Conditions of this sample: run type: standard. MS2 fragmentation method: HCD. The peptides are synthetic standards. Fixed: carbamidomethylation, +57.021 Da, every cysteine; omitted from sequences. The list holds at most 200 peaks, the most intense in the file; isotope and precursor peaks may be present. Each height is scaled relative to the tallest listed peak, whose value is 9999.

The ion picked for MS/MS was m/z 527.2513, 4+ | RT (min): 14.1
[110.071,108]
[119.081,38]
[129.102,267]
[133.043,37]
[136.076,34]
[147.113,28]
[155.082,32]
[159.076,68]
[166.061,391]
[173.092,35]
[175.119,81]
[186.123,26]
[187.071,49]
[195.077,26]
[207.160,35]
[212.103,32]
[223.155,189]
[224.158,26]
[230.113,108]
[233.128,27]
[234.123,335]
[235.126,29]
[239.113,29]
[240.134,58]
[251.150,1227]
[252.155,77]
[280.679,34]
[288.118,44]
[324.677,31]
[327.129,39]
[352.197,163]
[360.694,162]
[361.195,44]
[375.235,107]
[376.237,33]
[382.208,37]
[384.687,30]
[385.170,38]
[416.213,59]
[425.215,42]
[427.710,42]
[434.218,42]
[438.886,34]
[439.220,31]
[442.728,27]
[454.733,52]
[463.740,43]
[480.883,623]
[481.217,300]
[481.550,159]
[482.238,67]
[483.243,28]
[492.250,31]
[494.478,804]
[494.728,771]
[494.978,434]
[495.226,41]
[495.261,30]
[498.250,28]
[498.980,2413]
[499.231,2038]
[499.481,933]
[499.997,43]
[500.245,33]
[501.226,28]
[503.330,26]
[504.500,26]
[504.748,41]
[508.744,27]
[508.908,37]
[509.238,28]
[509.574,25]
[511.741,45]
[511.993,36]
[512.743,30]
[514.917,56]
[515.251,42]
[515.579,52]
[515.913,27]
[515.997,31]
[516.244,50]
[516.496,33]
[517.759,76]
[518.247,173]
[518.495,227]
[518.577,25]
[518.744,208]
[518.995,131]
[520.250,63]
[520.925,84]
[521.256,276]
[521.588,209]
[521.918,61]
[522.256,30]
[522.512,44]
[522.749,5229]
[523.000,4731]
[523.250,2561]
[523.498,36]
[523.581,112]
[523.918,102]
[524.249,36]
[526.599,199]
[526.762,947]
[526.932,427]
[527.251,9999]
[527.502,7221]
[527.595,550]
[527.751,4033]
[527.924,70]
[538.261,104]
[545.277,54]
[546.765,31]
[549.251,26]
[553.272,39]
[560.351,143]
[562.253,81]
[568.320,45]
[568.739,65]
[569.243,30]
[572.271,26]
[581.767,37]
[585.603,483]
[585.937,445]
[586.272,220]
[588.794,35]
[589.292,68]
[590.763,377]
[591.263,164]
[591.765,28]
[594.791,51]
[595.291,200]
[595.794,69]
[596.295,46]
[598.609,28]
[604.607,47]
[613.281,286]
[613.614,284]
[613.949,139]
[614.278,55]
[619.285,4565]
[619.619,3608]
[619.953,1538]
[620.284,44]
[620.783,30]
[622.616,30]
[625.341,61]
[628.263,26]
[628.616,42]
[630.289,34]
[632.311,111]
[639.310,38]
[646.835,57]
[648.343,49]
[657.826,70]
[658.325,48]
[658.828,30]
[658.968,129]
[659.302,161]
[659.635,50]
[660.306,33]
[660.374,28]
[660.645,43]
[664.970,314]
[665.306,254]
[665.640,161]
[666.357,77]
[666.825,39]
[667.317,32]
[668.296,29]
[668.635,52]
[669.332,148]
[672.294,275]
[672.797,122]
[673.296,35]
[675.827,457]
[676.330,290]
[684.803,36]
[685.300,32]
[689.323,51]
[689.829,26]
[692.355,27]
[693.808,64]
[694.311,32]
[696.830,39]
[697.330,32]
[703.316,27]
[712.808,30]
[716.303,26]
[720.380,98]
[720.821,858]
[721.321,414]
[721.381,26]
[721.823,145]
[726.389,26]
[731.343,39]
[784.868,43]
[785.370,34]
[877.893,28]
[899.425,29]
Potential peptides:
#1 IHTGEKPYGCNECGKTVR - secure, 99%
Modifications: only the fixed ones | Elemental formula: C87H140N28O29S2 | Cleavages seen: 15 of 17 | Observed mass: 2104.976 Da | Stretches of unproven order: G4-E5, T16-V17
Explained peaks: 527.251 is p^4, 527.502 is p^4 M+1, 522.749 is p-H2O^4, 523.000 is p-NH3^4, 619.285 is y(16)^3, 527.751 is p^4 M+2, 619.619 is y(16)^3 M+1, 523.250 is p-NH3^4 M+1, 498.980 is y(17)^4, 499.231 is y(17)^4 M+1, 619.953 is y(16)^3 M+2, 251.150 is b(2), 499.481 is y(17)^4 M+2, 720.821 is y(12)^2, 480.883 is y(12)^3, 585.603 is y(15)^3, 585.937 is y(15)^3 M+1, 721.321 is y(12)^2 M+1, 590.763 is y(10)^2, 664.970 is y(17)^3, 481.217 is y(12)^3 M+1, 672.294 is y(11)^2, 665.306 is y(17)^3 M+1, 586.272 is y(15)^3 M+2, 223.155 is a(2), 591.263 is y(10)^2 M+1, 352.197 is b(3), 360.694 is y(6)^2, 665.640 is y(17)^3 M+2, 481.550 is y(12)^3 M+2, 721.823 is y(12)^2 M+2, 560.351 is y(5), 672.797 is y(11)^2 M+1, 110.071 is imm(H), 375.235 is y(3), 538.261 is b(5), 720.380 is y(6), 175.119 is y(1), 562.253 is y(9)^2, 666.357 is b(6), 252.155 is b(2) M+1, 159.076 is internal TG, 482.238 is y(8)^2, 693.808 is b(12)^2, 520.250 is b(5)-H2O, 416.213 is y(7)-H2O^2, 454.733 is b(8)-H2O^2, 648.343 is b(6)-H2O, 187.071 is internal GE, 288.118 is internal TGE, 361.195 is y(6)^2 M+1, 620.284 is y(16)^3 M+3, 463.740 is b(8)^2, 784.868 is y(13)^2, 425.215 is y(7)^2, 133.043 is imm(C(cam)), 382.208 is b(7)^2, 684.803 is b(12)-H2O^2, 523.498 is p-NH3^4 M+2, 673.296 is y(11)^2 M+2, 280.679 is y(5)^2, 785.370 is y(13)^2 M+1, 136.076 is imm(Y), 376.237 is y(3) M+1, 685.300 is b(12)-H2O^2 M+1, 694.311 is b(12)^2 M+1, 324.677 is b(6)-H2O^2, 492.250 is b(9)^2, 239.113 is internal HT, 591.765 is y(10)^2 M+2, 877.893 is y(15)^2, 186.123 is internal GK, 224.158 is a(2) M+1, 572.271 is b(10)^2, 721.381 is y(6) M+1, 503.330 is y(4)